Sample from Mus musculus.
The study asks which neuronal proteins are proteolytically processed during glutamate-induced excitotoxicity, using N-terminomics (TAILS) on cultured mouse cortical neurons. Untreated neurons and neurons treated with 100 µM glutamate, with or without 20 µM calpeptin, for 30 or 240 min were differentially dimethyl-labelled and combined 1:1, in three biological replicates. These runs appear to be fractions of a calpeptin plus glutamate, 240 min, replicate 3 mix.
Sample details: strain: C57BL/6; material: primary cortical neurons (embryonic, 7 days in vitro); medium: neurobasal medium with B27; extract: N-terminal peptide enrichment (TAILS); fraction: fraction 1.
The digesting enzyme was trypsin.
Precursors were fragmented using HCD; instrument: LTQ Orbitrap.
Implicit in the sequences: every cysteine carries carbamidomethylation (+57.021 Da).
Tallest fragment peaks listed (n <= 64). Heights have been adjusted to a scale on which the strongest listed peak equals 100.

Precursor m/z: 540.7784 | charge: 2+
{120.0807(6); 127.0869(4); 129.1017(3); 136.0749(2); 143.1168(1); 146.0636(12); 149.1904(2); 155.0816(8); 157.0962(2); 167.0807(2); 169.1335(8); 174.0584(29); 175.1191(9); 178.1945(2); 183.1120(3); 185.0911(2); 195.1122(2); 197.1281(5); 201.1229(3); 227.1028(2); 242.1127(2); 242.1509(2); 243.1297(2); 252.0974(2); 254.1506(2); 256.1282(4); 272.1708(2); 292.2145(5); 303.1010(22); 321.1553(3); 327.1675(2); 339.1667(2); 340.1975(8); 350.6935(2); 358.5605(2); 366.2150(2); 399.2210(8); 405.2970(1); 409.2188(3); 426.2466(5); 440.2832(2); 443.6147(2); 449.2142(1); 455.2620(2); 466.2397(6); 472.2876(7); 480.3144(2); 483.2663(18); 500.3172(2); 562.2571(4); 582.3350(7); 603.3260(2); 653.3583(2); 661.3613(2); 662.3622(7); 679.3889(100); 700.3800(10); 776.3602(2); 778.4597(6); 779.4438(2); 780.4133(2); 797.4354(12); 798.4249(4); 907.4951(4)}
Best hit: (ac)-MEVPVGPGPR
Probability: 99%
Chemical formula: C47H77N13O14S | Precursor error: -1.0 ppm | Share of listed intensity explained: 69% | Cleavages seen: 8 of 9 | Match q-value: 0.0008 | From protein: Protein DENND6B (Dennd6b, Q9D9V7) | Protein positions: 1-10 | Organism: Mus musculus | Neutral mass: 1079.542 Da
Peak identities: y1+ (175.12), y2+ (272.17), y4+ (426.25), y5+ (483.27), y6+ (582.34), y7+ (679.39), y7++ (340.20), y8+ (778.46), y9+ (907.50), b1+ (174.06), b2+ (303.10), y4-NH3+ (409.22), y5-NH3+ (466.24), y7-NH3+ (662.36), a1+ (146.06), internal-GP-CO (127.09), internal-VG-CO (129.10), internal-GP (155.08), internal-VG (157.10), internal-VP-CO (169.13), internal-VP (197.13), internal-PVG (254.15)